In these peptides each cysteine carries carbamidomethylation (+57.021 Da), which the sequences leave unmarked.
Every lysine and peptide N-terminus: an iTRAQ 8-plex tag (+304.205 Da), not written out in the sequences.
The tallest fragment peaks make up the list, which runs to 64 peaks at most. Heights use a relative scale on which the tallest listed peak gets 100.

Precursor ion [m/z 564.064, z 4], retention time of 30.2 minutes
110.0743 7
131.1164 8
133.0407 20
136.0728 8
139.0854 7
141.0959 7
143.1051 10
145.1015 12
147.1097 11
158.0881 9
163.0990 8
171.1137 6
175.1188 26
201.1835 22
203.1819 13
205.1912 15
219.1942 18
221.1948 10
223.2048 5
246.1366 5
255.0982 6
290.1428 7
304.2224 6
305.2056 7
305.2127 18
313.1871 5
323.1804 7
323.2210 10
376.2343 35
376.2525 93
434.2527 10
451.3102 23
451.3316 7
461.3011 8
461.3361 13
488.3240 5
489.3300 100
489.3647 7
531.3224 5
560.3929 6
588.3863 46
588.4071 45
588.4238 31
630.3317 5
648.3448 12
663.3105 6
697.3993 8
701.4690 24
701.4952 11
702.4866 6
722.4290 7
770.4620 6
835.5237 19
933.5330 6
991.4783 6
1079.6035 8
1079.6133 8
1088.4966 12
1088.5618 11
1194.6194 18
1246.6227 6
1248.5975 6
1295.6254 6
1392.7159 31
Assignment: AIVICPTDEDLKDR (firm)
PTMs: only the fixed ones; Chemical formula: C83[13C]14H165N25[15N]2O31S; Monoisotopic mass: 2252.2296 Da; Matched intensity: 43%; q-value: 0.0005; Protein: Uncharacterized protein (HNRNPUL1, A0ABI7XBA3); Order not fixed by the main ion series: E9-D10, L11-K12
Marked peaks: {"y1": 175.1188, "y2": 290.1428, "whole tag": 305.2127, "b1": 376.2525, "a2": 461.3361, "b2": 489.3300, "b3": 588.4071, "y8^2": 648.3448, "b4": 701.4952, "y4": 835.5237, "y5-NH3": 933.5330, "y6": 1079.6035, "y7": 1194.6194, "y9": 1392.7159}

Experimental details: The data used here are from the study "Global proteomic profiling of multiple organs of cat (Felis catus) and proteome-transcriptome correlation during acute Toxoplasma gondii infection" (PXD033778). Sample source (organism): Felis catus. The sample: time: 7 days post-infection. The digest was prepared with trypsin. Data were collected on TripleTOF 5600.